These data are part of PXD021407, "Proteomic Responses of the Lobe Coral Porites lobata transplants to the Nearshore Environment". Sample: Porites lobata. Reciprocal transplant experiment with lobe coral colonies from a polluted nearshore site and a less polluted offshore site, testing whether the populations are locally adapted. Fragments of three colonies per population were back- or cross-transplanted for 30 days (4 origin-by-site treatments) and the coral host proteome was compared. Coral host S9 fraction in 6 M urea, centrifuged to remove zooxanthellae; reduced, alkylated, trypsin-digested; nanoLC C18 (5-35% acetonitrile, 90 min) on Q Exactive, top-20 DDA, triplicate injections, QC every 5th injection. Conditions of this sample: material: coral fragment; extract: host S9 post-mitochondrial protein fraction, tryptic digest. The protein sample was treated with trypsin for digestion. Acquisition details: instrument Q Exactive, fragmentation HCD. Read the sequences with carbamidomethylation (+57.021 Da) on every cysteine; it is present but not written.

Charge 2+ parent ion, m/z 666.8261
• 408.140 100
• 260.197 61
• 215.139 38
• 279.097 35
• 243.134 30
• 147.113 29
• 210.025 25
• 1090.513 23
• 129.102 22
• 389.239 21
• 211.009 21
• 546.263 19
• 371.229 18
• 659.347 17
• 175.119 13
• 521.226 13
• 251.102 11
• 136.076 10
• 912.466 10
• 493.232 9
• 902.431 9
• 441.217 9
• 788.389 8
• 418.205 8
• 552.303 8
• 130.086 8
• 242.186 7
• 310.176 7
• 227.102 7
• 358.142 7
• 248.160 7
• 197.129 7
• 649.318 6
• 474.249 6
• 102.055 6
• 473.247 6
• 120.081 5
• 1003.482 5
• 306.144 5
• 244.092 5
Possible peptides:
1. LESTNEIQNER, probability 0.99
Elemental formula: C53H89N17O23
Calculated monoisotopic mass: 1331.6317 Da
Mass error: +4.4 ppm
Matched intensity: 27%
Bonds covered: 8 of 10
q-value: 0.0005
Protein: Uncharacterized protein (PLOB_00012684, A0ABN8NF75)
Residues: 1630-1640
Residues the ladder does not order: L1-E2, N9-E10
Peak assignments:
mz,ion
175.12,y1
418.21,y3
546.26,y4
659.35,y5
788.39,y6
902.43,y7
1003.48,y8
1090.51,y9
243.13,b2
215.14,a2
102.06,Imm-E